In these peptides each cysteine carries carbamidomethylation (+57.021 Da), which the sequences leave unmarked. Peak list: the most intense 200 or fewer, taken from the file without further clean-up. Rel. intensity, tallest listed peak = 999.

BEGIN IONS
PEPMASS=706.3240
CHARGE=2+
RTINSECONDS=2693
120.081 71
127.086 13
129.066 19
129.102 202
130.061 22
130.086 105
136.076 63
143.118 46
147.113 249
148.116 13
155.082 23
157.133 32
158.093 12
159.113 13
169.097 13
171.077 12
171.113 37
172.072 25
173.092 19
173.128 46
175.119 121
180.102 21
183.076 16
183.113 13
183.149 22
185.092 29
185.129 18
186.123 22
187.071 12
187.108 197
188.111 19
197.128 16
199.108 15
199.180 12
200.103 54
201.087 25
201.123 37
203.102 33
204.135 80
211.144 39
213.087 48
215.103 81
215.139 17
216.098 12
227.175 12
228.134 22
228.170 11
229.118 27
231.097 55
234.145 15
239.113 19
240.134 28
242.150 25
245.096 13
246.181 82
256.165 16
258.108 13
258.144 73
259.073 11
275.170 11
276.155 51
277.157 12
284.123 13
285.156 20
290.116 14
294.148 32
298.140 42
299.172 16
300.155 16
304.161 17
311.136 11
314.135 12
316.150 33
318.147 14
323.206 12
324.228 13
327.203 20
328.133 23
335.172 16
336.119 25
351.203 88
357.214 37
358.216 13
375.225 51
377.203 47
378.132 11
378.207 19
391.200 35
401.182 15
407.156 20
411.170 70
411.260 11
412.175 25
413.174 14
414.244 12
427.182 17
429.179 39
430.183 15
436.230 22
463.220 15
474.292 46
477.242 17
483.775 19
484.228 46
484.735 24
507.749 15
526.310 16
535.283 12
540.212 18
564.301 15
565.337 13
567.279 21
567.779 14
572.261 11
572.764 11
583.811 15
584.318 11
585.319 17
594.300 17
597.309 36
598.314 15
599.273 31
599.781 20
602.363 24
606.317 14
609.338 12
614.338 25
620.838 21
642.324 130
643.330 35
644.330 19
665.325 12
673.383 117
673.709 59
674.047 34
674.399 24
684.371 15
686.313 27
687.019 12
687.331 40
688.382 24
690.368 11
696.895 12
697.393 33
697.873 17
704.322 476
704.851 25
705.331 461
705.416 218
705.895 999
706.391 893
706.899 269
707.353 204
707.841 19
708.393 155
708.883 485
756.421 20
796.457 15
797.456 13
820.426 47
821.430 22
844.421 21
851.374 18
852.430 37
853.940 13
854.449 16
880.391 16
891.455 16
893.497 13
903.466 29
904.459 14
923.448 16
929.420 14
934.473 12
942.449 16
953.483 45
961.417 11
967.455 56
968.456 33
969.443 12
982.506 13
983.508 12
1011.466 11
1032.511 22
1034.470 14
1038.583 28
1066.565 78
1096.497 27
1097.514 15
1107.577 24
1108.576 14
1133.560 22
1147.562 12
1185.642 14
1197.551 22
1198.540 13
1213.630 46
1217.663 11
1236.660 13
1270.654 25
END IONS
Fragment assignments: 147.113 y1 +K, 246.181 y2 +V, 375.225 y3 +E, 474.292 y4 +V, 673.383 y6 +AQ, 820.426 y7 +M(ox), 967.455 y8 +M(ox), 484.228 y8++, 1096.497 y9 +E, 1197.551 y10 +T, 599.273 y10++, 215.103 b2 +DV, 316.150 b3 +T, 129.102 y1-H2O, 130.086 y1-NH3, 228.170 y2-H2O, 357.214 y3-H2O, 585.319 y5-NH3, 756.421 y7-CH4SO, 567.279 y10-CH4SO++, 298.140 b3-H2O, 427.182 b4-H2O, 187.108 a2, 299.172 internal AQV, 378.132 internal TEM(ox), 148.116 y1 M+1, 188.111 a2 M+1, 358.216 y3-H2O M+1, 567.779 y10-CH4SO++ M+1, 599.781 y10++ M+1, 821.430 y7 M+1, 968.456 y8 M+1
Proposed peptides:
#1 DVTEM(ox)M(ox)AQVEVK, probability 99%
Modifications: oxidation on M5 and oxidation on M6
Molecular formula: C57H98N14O23S2
Precursor mass error: -2.6 ppm
Bond coverage: 9 of 11
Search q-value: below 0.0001
Taxon: Homo sapiens
Neutral mass: 1410.633 Da
Residues the ladder does not order: D1-V2, A7-Q8

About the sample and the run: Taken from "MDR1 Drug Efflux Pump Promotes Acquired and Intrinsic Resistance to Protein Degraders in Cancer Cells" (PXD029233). The sample originates from Homo sapiens. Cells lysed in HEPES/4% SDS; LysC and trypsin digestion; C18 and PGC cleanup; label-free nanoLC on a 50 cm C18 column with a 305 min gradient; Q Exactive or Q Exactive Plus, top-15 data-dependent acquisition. The sample: strain: SUM159; material: cancer cells; resistance: MZ1-resistant; extract: total proteome. Proteolysis: trypsin. Peptide fragmentation: HCD.